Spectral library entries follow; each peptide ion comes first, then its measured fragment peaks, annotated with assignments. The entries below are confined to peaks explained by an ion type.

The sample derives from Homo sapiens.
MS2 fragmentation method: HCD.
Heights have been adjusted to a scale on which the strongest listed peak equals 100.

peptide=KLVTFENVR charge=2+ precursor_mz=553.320
    productMz=120.081; intensity=4; ann=Imm-F
    productMz=175.119; intensity=9; ann=y1
    productMz=201.123; intensity=2; ann=internal VT
    productMz=221.129; intensity=7; ann=internal TF-CO
    productMz=224.176; intensity=11; ann=b2-H2O
    productMz=225.159; intensity=8; ann=b2-NH3
    productMz=242.187; intensity=19; ann=b2
    productMz=249.123; intensity=4; ann=internal TF
    productMz=313.258; intensity=3; ann=a3
    productMz=323.242; intensity=15; ann=b3-H2O
    productMz=341.255; intensity=14; ann=b3
    productMz=388.228; intensity=8; ann=y3
    productMz=424.292; intensity=3; ann=b4-H2O
    productMz=442.301; intensity=3; ann=b4
    productMz=517.273; intensity=11; ann=y4
    productMz=544.810; intensity=4; ann=precursor-NH3++
    productMz=664.341; intensity=27; ann=y5
    productMz=765.388; intensity=70; ann=y6
    productMz=847.437; intensity=3; ann=y7-NH3
    productMz=864.456; intensity=100; ann=y7
    productMz=977.540; intensity=53; ann=y8
P(correct): 99%

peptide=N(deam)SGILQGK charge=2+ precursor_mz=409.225
    productMz=129.102; intensity=11; ann=y1-H2O
    productMz=130.087; intensity=2; ann=y1-NH3
    productMz=143.118; intensity=9; ann=internal GI-CO
    productMz=147.113; intensity=5; ann=y1
    productMz=171.113; intensity=7; ann=internal GI
    productMz=175.071; intensity=70; ann=a2
    productMz=185.056; intensity=20; ann=b2-H2O
    productMz=186.088; intensity=7; ann=internal QG
    productMz=186.123; intensity=7; ann=y2-H2O
    productMz=187.108; intensity=1; ann=y2-NH3
    productMz=199.181; intensity=4; ann=internal IL-CO
    productMz=203.066; intensity=24; ann=b2
    productMz=204.134; intensity=37; ann=y2
    productMz=227.176; intensity=2; ann=internal IL
    productMz=240.134; intensity=2; ann=internal SGI-H2O
    productMz=242.077; intensity=28; ann=b3-H2O
    productMz=242.150; intensity=14; ann=internal LQ
    productMz=258.145; intensity=2; ann=internal SGI
    productMz=260.088; intensity=14; ann=b3
    productMz=279.686; intensity=2; ann=y5++
    productMz=284.196; intensity=7; ann=internal GIL
    productMz=299.172; intensity=4; ann=internal LQG
    productMz=314.182; intensity=17; ann=y3-H2O
    productMz=315.165; intensity=24; ann=y3-NH3
    productMz=332.193; intensity=26; ann=y3
    productMz=345.179; intensity=6; ann=a4
    productMz=351.711; intensity=2; ann=y7++
    productMz=355.165; intensity=4; ann=b4-H2O
    productMz=373.174; intensity=6; ann=b4
    productMz=412.258; intensity=1; ann=internal GILQ
    productMz=428.250; intensity=2; ann=y4-NH3
    productMz=445.277; intensity=82; ann=y4
    productMz=558.366; intensity=16; ann=y5
    productMz=598.356; intensity=4; ann=y6-NH3
    productMz=615.383; intensity=100; ann=y6
    productMz=702.414; intensity=6; ann=y7
P(correct): 99%

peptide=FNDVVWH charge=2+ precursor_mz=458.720
    productMz=110.072; intensity=12; ann=Imm-H
    productMz=120.081; intensity=100; ann=Imm-F
    productMz=156.077; intensity=52; ann=y1
    productMz=159.092; intensity=5; ann=Imm-W
    productMz=187.107; intensity=1; ann=internal DV-CO
    productMz=215.102; intensity=1; ann=internal DV
    productMz=230.078; intensity=2; ann=internal ND
    productMz=234.124; intensity=2; ann=a2
    productMz=245.092; intensity=14; ann=b2-NH3
    productMz=262.118; intensity=22; ann=b2
    productMz=286.155; intensity=1; ann=internal VW
    productMz=314.170; intensity=8; ann=internal DVV
    productMz=324.146; intensity=8; ann=y2-H2O
    productMz=329.146; intensity=2; ann=internal NDV
    productMz=342.156; intensity=39; ann=y2
    productMz=360.118; intensity=7; ann=b3-NH3
    productMz=377.145; intensity=12; ann=b3
    productMz=428.215; intensity=4; ann=internal NDVV
    productMz=441.225; intensity=29; ann=y3
    productMz=448.220; intensity=3; ann=a4
    productMz=476.215; intensity=1; ann=b4
    productMz=500.247; intensity=1; ann=internal DVVW
    productMz=540.294; intensity=11; ann=y4
    productMz=637.311; intensity=1; ann=y5-H2O
    productMz=655.320; intensity=25; ann=y5
    productMz=752.338; intensity=4; ann=y6-NH3
    productMz=769.363; intensity=12; ann=y6
P(correct): 99%

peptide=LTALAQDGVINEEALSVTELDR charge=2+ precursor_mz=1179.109
    productMz=157.133; intensity=9; ann=internal AL-CO
    productMz=173.092; intensity=8; ann=internal TA
    productMz=175.119; intensity=56; ann=y1
    productMz=185.129; intensity=14; ann=internal AL
    productMz=197.129; intensity=24; ann=b2-H2O
    productMz=200.103; intensity=11; ann=internal AQ
    productMz=215.139; intensity=10; ann=b2
    productMz=256.166; intensity=8; ann=internal ALA
    productMz=268.165; intensity=86; ann=b3-H2O
    productMz=272.125; intensity=8; ann=internal DGV
    productMz=286.176; intensity=41; ann=b3
    productMz=290.146; intensity=11; ann=y2
    productMz=301.114; intensity=6; ann=internal QDG
    productMz=313.187; intensity=8; ann=internal LAQ
    productMz=315.130; intensity=11; ann=internal AQD
    productMz=357.214; intensity=35; ann=internal TALA
    productMz=371.265; intensity=27; ann=a4
    productMz=381.252; intensity=7; ann=b4-H2O
    productMz=399.261; intensity=11; ann=b4
    productMz=403.229; intensity=17; ann=y3
    productMz=452.287; intensity=12; ann=b5-H2O
    productMz=456.246; intensity=12; ann=internal VINE
    productMz=470.298; intensity=11; ann=b5
    productMz=532.273; intensity=17; ann=y4
    productMz=580.349; intensity=8; ann=b6-H2O
    productMz=633.321; intensity=27; ann=y5
    productMz=695.376; intensity=5; ann=b7-H2O
    productMz=732.389; intensity=17; ann=y6
    productMz=819.420; intensity=38; ann=y7
    productMz=851.460; intensity=9; ann=b9-H2O
    productMz=869.474; intensity=9; ann=b9
    productMz=932.505; intensity=22; ann=y8
    productMz=1003.542; intensity=26; ann=y9
    productMz=1132.581; intensity=28; ann=y10
    productMz=1261.628; intensity=30; ann=y11
    productMz=1357.672; intensity=7; ann=y12-H2O
    productMz=1358.653; intensity=15; ann=y12-NH3
    productMz=1375.667; intensity=91; ann=y12
    productMz=1488.751; intensity=100; ann=y13
    productMz=1587.835; intensity=13; ann=y14
    productMz=1644.847; intensity=58; ann=y15
    productMz=1759.869; intensity=62; ann=y16
    productMz=1887.930; intensity=21; ann=y17
    productMz=1958.961; intensity=25; ann=y18
P(correct): 99%

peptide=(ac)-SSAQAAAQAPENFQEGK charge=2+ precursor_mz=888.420
    productMz=159.078; intensity=2; ann=internal SA
    productMz=199.072; intensity=5; ann=b2-H2O
    productMz=200.104; intensity=17; ann=internal AQ
    productMz=204.135; intensity=3; ann=y2
    productMz=270.110; intensity=23; ann=b3-H2O
    productMz=271.141; intensity=5; ann=internal AQA
    productMz=287.136; intensity=3; ann=internal SAQ
    productMz=288.121; intensity=37; ann=b3
    productMz=315.172; intensity=3; ann=y3-H2O
    productMz=333.181; intensity=4; ann=y3
    productMz=341.149; intensity=4; ann=internal PEN
    productMz=398.171; intensity=6; ann=b4-H2O
    productMz=416.180; intensity=25; ann=b4
    productMz=461.239; intensity=6; ann=y4
    productMz=469.206; intensity=5; ann=b5-H2O
    productMz=487.218; intensity=70; ann=b5
    productMz=540.248; intensity=7; ann=b6-H2O
    productMz=558.255; intensity=44; ann=b6
    productMz=608.315; intensity=4; ann=y5
    productMz=616.278; intensity=8; ann=internal PENFQ
    productMz=629.292; intensity=19; ann=b7
    productMz=722.355; intensity=5; ann=y6
    productMz=828.394; intensity=28; ann=b9
    productMz=931.418; intensity=5; ann=y8-NH3
    productMz=948.450; intensity=100; ann=y8
    productMz=1019.488; intensity=57; ann=y9
    productMz=1130.516; intensity=23; ann=y10-NH3
    productMz=1147.552; intensity=14; ann=y10
    productMz=1218.590; intensity=38; ann=y11
    productMz=1289.623; intensity=23; ann=y12
    productMz=1360.654; intensity=7; ann=y13
P(correct): 99%